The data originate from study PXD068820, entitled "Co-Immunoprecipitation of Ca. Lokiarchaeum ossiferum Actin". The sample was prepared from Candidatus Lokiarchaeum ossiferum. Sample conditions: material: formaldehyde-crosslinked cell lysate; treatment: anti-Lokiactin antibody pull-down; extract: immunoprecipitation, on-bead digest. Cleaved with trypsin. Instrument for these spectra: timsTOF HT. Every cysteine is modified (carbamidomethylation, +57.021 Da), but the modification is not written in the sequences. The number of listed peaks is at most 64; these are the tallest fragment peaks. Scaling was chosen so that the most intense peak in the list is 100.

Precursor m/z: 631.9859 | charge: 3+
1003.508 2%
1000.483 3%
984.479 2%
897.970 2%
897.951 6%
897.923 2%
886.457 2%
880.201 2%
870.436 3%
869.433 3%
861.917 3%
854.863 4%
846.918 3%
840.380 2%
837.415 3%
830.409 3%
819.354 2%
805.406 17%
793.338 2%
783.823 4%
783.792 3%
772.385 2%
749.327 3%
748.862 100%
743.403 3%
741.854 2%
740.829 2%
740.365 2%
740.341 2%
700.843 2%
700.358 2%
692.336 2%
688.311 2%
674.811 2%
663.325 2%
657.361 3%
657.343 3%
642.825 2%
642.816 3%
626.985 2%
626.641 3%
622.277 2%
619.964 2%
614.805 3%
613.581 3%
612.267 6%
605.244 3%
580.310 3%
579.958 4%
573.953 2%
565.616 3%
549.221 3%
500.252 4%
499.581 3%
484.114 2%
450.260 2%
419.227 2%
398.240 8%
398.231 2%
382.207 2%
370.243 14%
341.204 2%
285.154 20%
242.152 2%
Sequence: VGQIPDGNIDIDTHMLR
Posterior probability: 0.99
Lower-ranked matches: -
Mass error: -2.9 ppm
Bonds covered: 8 of 16
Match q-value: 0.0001
Source protein: Gelsolin-like domain-containing protein (NEF87_000666, A0ABY6HLJ2)
Residues: 274-290
Order not fixed by the main ion series: P5-D6, G7-I9, D10-I11, T13-R17
Explained peaks: {"242.152": "int(QI)", "285.154": "b3+", "370.243": "a4+", "398.240": "b4+", "579.958": "y15+++", "612.267": "int(PDGNID)", "642.825": "y11++", "657.343": "y5+", "740.341": "y13-NH3++", "748.862": "y13++", "772.385": "y6+", "805.406": "y14++", "869.433": "y15++", "897.951": "y16++", "1000.483": "y8+"}